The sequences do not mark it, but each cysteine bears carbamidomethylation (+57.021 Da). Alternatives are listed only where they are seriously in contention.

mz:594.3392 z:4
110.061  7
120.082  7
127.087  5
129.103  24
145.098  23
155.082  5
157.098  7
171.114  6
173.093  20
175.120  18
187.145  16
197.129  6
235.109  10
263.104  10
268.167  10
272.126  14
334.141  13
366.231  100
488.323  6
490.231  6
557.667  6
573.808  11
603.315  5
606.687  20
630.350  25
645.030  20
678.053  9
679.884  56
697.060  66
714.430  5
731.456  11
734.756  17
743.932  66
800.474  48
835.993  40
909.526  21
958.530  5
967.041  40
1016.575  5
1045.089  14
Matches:
  ATIGVDFALKVLNWDSRTLVR (confident, 99%)
Mods: none; Monoisotopic mass: 2373.3169 Da; Mass error: +4.6 ppm; Matched intensity: 94%; Cleavages seen: 14 of 20; Protein match: Ras-related protein Rab-32 (RAB32, Q13637); Location: 56-76; Protein's organism: Homo sapiens; Measured neutral mass: 2373.328 Da
Explained peaks: 175.120 y(1), 488.323 y(4), 731.456 y(6), 366.231 y(6)++, 573.808 y(9)++, 630.350 y(10)++, 679.884 y(11)++, 743.932 y(12)++, 800.474 y(13)++, 835.993 y(14)++, 557.667 y(14)+++, 909.526 y(15)++, 606.687 y(15)+++, 967.041 y(16)++, 645.030 y(16)+++, 678.053 y(17)+++, 1045.089 y(18)++, 697.060 y(18)+++, 734.756 y(19)+++, 173.093 b(2), 1016.575 b(10), 714.430 y(6)-NH3, 958.530 y(16)-NH3++, 155.082 b(2)-H2O, 268.167 b(3)-H2O, 145.098 a(2), 129.103 internal GV-CO, 157.098 internal GV, 171.114 internal IG, 235.109 internal DF-CO, 263.104 internal DF, 272.126 internal GVD, 334.141 internal DFA, 120.082 Imm-F

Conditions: The sample under study is from Homo sapiens. Cleaved with trypsin. These are HCD spectra.